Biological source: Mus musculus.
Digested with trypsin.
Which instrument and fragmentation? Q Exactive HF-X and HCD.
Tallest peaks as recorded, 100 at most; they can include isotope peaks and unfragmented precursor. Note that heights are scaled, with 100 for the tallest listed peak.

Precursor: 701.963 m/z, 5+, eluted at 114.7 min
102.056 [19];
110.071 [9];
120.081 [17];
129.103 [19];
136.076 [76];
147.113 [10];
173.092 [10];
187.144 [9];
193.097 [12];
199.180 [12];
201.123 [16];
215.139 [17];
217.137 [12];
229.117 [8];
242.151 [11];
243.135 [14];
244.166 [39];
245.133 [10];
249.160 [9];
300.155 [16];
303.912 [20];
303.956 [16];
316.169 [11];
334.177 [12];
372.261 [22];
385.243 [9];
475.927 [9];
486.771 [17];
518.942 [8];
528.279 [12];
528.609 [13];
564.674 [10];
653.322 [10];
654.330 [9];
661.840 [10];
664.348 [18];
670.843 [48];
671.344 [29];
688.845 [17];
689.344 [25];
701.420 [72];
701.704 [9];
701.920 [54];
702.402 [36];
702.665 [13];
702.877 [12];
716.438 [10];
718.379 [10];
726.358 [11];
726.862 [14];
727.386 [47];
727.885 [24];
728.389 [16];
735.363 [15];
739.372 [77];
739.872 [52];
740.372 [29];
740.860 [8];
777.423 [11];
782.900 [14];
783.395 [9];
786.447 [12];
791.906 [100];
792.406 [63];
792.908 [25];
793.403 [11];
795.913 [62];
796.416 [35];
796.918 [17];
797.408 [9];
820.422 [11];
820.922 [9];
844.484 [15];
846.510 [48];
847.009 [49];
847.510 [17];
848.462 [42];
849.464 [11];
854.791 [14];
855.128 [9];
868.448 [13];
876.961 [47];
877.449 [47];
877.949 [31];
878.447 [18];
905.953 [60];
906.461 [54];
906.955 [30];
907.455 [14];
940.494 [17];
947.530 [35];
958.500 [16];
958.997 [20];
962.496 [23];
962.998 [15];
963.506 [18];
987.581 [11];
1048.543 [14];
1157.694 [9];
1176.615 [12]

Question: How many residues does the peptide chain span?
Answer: 31 residues.

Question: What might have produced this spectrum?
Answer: TAHKN(+0.98)GSTLKETAIELGYLTAEQFDEWVKPK, probability 0.90

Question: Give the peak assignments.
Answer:
  102.056 imm. E
  110.071 imm. H
  120.081 imm. F
  129.103 y1-H2O
  136.076 imm. Y
  147.113 y1
  173.092 b2
  187.144 internal TL-CO
  215.139 internal TL
  243.135 internal IE
  244.166 y2
  300.155 internal ELG
  334.177 internal LGY
  372.261 y3
  528.279 b15+++
  528.609 b15+++ iso1
  653.322 y10++
  661.840 b13-H2O++
  670.843 b13++
  671.344 b13++ iso1
  688.845 y11++
  689.344 y11++ iso1
  718.379 b14-H2O++
  727.386 b14++
  727.885 b14++ iso1
  728.389 b14++ iso2
  739.372 y12++
  739.872 y12++ iso1
  740.372 y12++ iso2
  782.900 b15-H2O++
  786.447 y6
  791.906 b15++
  792.406 b15++ iso1
  792.908 b15++ iso2
  793.403 b15++ iso3
  795.913 y13++
  796.416 y13++ iso1
  796.918 y13++ iso2
  848.462 b16++
  868.448 b17-NH3++
  876.961 b17++
  877.449 y14++
  877.949 y14++ iso1
  878.447 y14++ iso2
  905.953 y15++
  906.461 y15++ iso1
  906.955 y15++ iso2
  907.455 y15++ iso3
  958.500 b18++
  958.997 b18++ iso1
  962.496 y16++
  962.998 y16++ iso1
  963.506 y16++ iso2
  1048.543 y8
  1176.615 y9

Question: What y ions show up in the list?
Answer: y1, y2, y3, y6, y8, y9, y10, y11, y12, y13, y14, y15 and y16.

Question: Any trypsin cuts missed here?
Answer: Missed sites: 2, after K4 and K10.